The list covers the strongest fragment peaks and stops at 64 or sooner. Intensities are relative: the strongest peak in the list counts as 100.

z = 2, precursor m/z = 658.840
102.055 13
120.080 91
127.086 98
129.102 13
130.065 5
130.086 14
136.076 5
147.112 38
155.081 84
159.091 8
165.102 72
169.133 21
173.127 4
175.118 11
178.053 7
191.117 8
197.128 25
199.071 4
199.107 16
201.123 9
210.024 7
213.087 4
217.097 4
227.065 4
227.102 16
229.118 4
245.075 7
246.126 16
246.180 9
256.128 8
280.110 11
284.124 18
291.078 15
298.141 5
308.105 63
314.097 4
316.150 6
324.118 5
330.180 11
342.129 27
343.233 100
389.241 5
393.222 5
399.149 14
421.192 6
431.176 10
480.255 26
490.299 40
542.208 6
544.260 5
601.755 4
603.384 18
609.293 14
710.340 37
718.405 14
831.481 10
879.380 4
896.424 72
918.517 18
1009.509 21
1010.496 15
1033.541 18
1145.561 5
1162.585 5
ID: GPEDSLDIFPVK
Assignment confidence: very high
Modifications: none
Chemical formula: C60H93N13O20
Calculated mass: 1315.6660 Da
Matched intensity: 60%
Bond coverage: 9 of 11
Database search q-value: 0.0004
Protein match: Testis expressed gene 21 (Tex21, Q9R0U9)
Location: 207-218
Organism: Mus musculus
Order not fixed by the main ion series: G1-P2, S5-L6
What each peak is: imm E at 102.055, imm F at 120.080, a2 at 127.086, y1-18 at 129.102, y1-17 at 130.086, y1 at 147.112, b2 at 155.081, int. PV-28 at 169.133, int. SL-28 at 173.127, int. PV at 197.128, int. PE-28 at 199.107, int. SL at 201.123, int. ED-18 at 227.065, int. PE at 227.102, int. LD at 229.118, int. ED at 245.075, y2 at 246.180, a3 at 256.128, b3 at 284.124, int. DSL-18 at 298.141, int. DSL at 316.150, int. PED-18 at 324.118, int. PED at 342.129, y3 at 343.233, b4 at 399.149, int. DSLD at 431.176, y4 at 490.299, y5 at 603.384, y6 at 718.405, y8 at 918.517, y10-17 at 1145.561, y10 at 1162.585

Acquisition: The sample was sourced from Mus musculus. Sample details: strain: C57BL/6J; material: testis; time: 8 weeks of age; extract: calmodulin immunoprecipitation eluate. The digesting enzyme was trypsin. Instrument of acquisition: Q Exactive HF. Where isotope peaks gave a fragment's charge, it was converted to its singly charged m/z.